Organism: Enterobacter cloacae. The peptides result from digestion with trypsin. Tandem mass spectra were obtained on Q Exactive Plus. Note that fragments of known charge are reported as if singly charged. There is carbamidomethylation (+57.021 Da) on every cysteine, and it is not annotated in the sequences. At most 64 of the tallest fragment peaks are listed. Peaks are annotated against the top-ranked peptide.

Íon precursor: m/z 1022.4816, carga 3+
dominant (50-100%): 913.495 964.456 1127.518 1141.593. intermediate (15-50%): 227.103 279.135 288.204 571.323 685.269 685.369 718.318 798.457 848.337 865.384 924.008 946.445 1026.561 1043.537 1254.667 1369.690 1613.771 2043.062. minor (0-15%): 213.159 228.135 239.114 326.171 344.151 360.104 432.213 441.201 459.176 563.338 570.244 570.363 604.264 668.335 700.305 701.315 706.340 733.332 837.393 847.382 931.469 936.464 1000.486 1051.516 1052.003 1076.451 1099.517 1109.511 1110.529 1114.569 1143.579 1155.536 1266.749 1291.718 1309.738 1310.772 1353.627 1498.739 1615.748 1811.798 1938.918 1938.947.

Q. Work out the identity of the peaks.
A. 227.103: int PE; 228.135: int IN; 239.114: b2; 288.204: y2; 326.171: int PEV; 360.104: int DED; 441.201: int PEVD; 459.176: int VDED; 570.244: int PEVDE; 571.323: y5; 668.335: y6-NH3; 685.269: int PEVDED; 685.369: y6; 700.305: b7-H2O; 718.318: b7; 798.457: y7; 837.393: a8; 847.382: b8-H2O; 865.384: b8; 936.464: a9; 946.445: b9-H2O; 964.456: b9; 1026.561: y9; 1051.516: y18++; 1099.517: a10; 1109.511: b10-H2O; 1127.518: b10; 1141.593: y10; 1254.667: y11; 1353.627: b12; 1369.690: y12; 1498.739: y13; 1613.771: y14; 1811.798: b16; 1938.918: y17

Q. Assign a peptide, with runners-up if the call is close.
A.
1. HTSFSSAFVYPEVDEDIDIDINPADLR - confident, 99%

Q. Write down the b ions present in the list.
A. b2, b7, b8, b9, b10, b12 and b16.

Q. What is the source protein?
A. Peptide chain release factor 2 (prfB, A0A7H8UDA0), residues 214 to 240.

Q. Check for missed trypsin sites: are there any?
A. No, none.